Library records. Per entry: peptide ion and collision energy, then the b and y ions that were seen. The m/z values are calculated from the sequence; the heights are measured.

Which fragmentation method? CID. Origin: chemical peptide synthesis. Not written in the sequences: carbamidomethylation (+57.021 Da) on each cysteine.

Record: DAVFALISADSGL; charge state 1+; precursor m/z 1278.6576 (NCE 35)
504.245 -- 5 = b5
549.251 -- 2 = y6
617.329 -- 38 = b6
662.336 -- 8 = y7
730.413 -- 76 = b7
775.420 -- 10 = y8
817.445 -- 33 = b8
846.457 -- 5 = y9
888.483 -- 28 = b9
993.525 -- 8 = y10
1003.509 -- 46 = b10
1090.542 -- 100 = b11
1092.594 -- 3 = y11
1147.563 -- 31 = b12

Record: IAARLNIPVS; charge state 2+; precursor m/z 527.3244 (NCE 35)
185.128 -- 2 = b2
302.171 -- 55 = y3
376.742 -- 2 = b7²⁺
412.267 -- 2 = b4
415.255 -- 4 = y4
425.269 -- 23 = b8²⁺
470.782 -- 3 = y9²⁺
474.803 -- 58 = b9²⁺
639.394 -- 5 = b6
752.478 -- 100 = b7
869.520 -- 3 = y8
948.599 -- 1 = b9

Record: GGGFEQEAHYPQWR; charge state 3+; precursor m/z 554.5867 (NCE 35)
175.119 -- 1 = y1
245.132 -- 2 = y3²⁺
293.658 -- 3 = y4²⁺
319.140 -- 8 = b4
361.198 -- 1 = y2
375.190 -- 3 = y5²⁺
443.720 -- 11 = y6²⁺
448.183 -- 9 = b5
457.194 -- 2 = b9²⁺
479.238 -- 27 = y7²⁺
489.257 -- 2 = y3
538.725 -- 5 = b10²⁺
543.759 -- 26 = y8²⁺
576.241 -- 2 = b6
586.310 -- 14 = y4
587.252 -- 5 = b11²⁺
607.789 -- 34 = y9²⁺
672.310 -- 100 = y10²⁺
705.284 -- 3 = b7
744.321 -- 1 = b13²⁺
745.844 -- 33 = y11²⁺
749.373 -- 4 = y5
774.355 -- 53 = y12²⁺
776.321 -- 2 = b8
913.380 -- 1 = b9

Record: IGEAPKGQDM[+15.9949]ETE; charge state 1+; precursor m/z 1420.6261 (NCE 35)
596.340 -- 10 = b6
653.362 -- 4 = b7
781.420 -- 13 = b8
825.293 -- 6 = y7
896.447 -- 71 = b9
953.388 -- 9 = y8
1043.483 -- 5 = b10
1050.441 -- 100 = y9
1121.478 -- 51 = y10
1172.525 -- 18 = b11
1250.521 -- 6 = y11
1273.573 -- 11 = b12
1307.542 -- 6 = y12

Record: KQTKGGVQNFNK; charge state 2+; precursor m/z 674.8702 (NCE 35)
257.161 -- 2 = b2
261.156 -- 48 = y2
300.677 -- 16 = b6²⁺
358.208 -- 8 = b3
375.201 -- 4 = y6²⁺
403.711 -- 2 = y7²⁺
408.224 -- 100 = y3
414.240 -- 12 = b8²⁺
432.222 -- 3 = y8²⁺
471.262 -- 7 = b9²⁺
486.303 -- 5 = b4
496.270 -- 14 = y9²⁺
522.267 -- 9 = y4
543.325 -- 10 = b5
544.796 -- 15 = b10²⁺
600.346 -- 23 = b6
601.817 -- 13 = b11²⁺
610.823 -- 11 = y11²⁺
650.326 -- 14 = y5
699.415 -- 2 = b7
749.394 -- 2 = y6
806.416 -- 7 = y7
827.473 -- 18 = b8
863.437 -- 3 = y8
941.516 -- 75 = b9
991.532 -- 40 = y9
1088.585 -- 70 = b10
1202.628 -- 32 = b11
1220.638 -- 5 = y11

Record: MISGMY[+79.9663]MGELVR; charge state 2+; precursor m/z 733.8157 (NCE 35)
245.132 -- 7 = b2
274.187 -- 9 = y2
332.164 -- 8 = b3
352.692 -- 1 = y6²⁺
387.271 -- 15 = y3
389.185 -- 5 = b4
474.206 -- 4 = y7²⁺
516.314 -- 17 = y4
520.226 -- 9 = b5
539.727 -- 14 = y8²⁺
568.237 -- 9 = y9²⁺
573.336 -- 31 = y5
611.753 -- 100 = y10²⁺
668.295 -- 17 = y11²⁺
704.376 -- 22 = y6
763.255 -- 11 = b6
894.296 -- 17 = b7
947.406 -- 46 = y7
951.317 -- 5 = b8
1078.446 -- 10 = y8
1080.360 -- 9 = b9
1135.468 -- 25 = y9
1193.444 -- 10 = b10
1222.500 -- 56 = y10
1292.512 -- 21 = b11